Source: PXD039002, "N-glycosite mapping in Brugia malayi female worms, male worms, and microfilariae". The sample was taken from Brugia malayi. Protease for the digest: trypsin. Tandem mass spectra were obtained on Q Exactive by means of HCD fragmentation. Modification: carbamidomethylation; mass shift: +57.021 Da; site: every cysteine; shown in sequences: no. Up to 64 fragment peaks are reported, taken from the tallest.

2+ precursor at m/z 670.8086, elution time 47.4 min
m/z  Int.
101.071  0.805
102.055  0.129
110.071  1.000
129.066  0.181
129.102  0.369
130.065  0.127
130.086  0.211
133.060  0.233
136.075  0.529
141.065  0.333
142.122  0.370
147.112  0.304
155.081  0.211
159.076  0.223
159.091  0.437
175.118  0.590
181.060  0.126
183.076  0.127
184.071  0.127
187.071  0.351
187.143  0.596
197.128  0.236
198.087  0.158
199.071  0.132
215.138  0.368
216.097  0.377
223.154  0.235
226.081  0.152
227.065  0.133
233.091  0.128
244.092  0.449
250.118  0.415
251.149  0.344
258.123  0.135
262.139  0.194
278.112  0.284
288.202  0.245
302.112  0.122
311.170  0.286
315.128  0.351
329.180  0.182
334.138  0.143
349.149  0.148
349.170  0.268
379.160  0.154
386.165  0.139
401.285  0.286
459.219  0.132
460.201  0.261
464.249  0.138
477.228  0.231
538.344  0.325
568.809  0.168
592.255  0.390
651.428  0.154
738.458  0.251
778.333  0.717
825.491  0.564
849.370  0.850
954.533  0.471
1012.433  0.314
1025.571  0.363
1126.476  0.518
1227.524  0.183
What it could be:
1. ITNYAWDQSDK	near certain, 99%
Molecular formula: C59H85N15O21 | Calculated mass: 1339.6044 Da | Mass error: -1.3 ppm | Backbone bonds with an ion: 10 of 10 | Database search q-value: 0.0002 | Order not shown by the fragments: none
Peak annotations: y1 at 147.112; y2 at 262.139; y3 at 349.170; y4 at 477.228; y5 at 592.255; y6 at 778.333; y7 at 849.370; y8 at 1012.433; y9 at 1126.476; y10 at 1227.524; b2 at 215.138; b3 at 329.180; y1-H2O at 129.102; y1-NH3 at 130.086; y4-H2O at 459.219; y4-NH3 at 460.201; b2-H2O at 197.128; b3-H2O at 311.170; a2 at 187.143; NYA internal at 349.149; TNY internal at 379.160; imm. Q at 101.071; imm. Y at 136.075; imm. W at 159.091
Probable co-eluting peptide: ADQAESSLHLIR (2+), giving y1 at 175.118; b2 at 187.071; y2 at 288.202; b3 at 315.128; b4 at 386.165; y3 at 401.285; y4 at 538.344; y5 at 651.428; y6 at 738.458; y7 at 825.491; y8 at 954.533; y9 at 1025.571